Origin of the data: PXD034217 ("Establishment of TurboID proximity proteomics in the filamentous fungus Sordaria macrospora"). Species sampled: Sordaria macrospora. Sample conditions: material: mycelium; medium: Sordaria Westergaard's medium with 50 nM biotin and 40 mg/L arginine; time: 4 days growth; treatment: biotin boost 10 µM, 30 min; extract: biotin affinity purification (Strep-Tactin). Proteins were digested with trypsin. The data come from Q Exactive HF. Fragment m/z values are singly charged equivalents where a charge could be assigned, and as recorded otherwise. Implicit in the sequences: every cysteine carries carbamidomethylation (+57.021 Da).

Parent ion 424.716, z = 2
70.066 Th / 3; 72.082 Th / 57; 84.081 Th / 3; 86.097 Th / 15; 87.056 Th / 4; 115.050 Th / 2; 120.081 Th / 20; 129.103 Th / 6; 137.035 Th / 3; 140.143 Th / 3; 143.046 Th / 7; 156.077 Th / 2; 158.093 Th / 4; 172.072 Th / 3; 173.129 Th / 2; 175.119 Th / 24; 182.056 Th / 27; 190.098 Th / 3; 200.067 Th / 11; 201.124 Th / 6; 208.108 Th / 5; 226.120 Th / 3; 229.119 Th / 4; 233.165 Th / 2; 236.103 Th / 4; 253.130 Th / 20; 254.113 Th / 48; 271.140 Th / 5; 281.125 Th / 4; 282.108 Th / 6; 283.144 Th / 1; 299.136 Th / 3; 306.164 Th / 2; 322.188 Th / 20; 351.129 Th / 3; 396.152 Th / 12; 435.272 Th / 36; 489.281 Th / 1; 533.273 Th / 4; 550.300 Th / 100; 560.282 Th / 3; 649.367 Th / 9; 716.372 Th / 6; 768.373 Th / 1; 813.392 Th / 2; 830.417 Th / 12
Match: (fo)-NGVDIFR 0.80 or other 0.20
Observed mass: 847.417 Da
Marked peaks: imm(V) = 72.082, imm(L/I) = 86.097, imm(N) = 87.056, a1+ = 115.050, imm(F) = 120.081, b1+ = 143.046, y1-NH3+ = 158.093, a2+ = 172.072, y1+ = 175.119, b2-H2O+ = 182.056, b2+ = 200.067, internal DI-CO = 201.124, internal DI = 229.119, a3+ = 271.140, b3-H2O+ = 281.125, b3-NH3+ = 282.108, b3+ = 299.136, y2+ = 322.188, b4-H2O+ = 396.152, y3+ = 435.272, y4-NH3+ = 533.273, y4+ = 550.300, y5+ = 649.367